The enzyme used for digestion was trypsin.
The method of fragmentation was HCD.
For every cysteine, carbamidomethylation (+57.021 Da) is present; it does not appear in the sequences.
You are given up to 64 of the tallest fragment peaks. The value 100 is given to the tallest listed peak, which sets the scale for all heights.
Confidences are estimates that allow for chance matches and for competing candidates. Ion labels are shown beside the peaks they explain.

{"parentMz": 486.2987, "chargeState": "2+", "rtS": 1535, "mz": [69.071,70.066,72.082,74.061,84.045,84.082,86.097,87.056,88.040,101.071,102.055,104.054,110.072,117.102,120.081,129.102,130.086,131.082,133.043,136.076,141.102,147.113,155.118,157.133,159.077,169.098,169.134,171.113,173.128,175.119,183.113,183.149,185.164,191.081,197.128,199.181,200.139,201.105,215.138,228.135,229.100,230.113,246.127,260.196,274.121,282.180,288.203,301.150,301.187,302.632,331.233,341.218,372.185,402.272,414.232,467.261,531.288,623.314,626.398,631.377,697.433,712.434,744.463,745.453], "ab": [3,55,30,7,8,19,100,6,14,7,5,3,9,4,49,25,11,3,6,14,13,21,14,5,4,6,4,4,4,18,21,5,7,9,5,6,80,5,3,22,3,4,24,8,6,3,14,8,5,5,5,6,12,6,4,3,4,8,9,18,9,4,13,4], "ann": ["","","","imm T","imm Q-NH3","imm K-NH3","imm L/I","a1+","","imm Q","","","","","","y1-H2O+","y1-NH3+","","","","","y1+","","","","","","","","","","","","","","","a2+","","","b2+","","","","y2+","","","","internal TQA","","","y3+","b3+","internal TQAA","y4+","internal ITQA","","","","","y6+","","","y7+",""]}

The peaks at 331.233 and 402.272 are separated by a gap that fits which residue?
The match is alanine (A): gap 71.039, residue mass 71.037.

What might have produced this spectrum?
NLITQAAIK - 0.99

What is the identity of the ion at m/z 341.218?
m/z 341.218: b3+, the first 3 residues (NLI), charge 1+.

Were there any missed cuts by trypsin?
No missed cleavages.

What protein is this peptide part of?
AP 2 complex subunit mu 1 (EmuJ_000440900, A0A068Y255), residues 131 to 139.